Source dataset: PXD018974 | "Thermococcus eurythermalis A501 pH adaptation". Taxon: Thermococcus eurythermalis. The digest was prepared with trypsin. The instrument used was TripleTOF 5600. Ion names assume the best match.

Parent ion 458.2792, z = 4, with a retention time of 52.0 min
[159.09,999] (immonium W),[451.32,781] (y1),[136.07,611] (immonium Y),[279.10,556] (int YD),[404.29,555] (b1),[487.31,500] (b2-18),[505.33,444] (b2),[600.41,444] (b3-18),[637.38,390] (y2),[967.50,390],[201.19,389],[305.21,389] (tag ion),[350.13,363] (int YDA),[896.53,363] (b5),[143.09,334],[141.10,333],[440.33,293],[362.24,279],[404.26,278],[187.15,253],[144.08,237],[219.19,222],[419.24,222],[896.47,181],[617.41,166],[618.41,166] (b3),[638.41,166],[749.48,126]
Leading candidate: (+304.21)-VTIYDAIIWK(+304.21)
Assignment confidence: confident
Modified residues: an iTRAQ 8-plex tag on the N-terminus and an iTRAQ 8-plex tag on K10
Elemental formula: C74[13C]14H140N18[15N]2O21
Calculated monoisotopic mass: 1829.0912 Da
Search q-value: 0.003
From protein: S-layer protein (TEU_07190, A0A097QUH3)
Organism: Thermococcus eurythermalis
Measured neutral mass: 1829.088 Da
Order not shown by the fragments: Y4-D5, A6-I8